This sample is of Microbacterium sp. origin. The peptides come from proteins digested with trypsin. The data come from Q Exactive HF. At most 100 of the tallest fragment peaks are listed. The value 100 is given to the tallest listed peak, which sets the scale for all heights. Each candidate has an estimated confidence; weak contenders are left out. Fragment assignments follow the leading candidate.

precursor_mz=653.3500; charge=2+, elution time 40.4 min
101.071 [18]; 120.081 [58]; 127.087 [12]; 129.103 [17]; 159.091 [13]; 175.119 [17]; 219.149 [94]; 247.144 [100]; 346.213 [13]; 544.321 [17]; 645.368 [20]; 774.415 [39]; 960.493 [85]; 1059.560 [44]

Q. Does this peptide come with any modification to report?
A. No, none.

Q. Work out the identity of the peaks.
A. 175.119 y_1 +R | 544.321 y_5 | 645.368 y_6 +T | 774.415 y_7 +E | 960.493 y_8 +W | 1059.560 y_9 +V | 247.144 b_2 +FV | 346.213 b_3 +V | 219.149 a_2 | 120.081 Imm-F | 159.091 Imm-W

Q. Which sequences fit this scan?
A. FVVWETPSGKR (confidence 99%)

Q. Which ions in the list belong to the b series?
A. b2 and b3.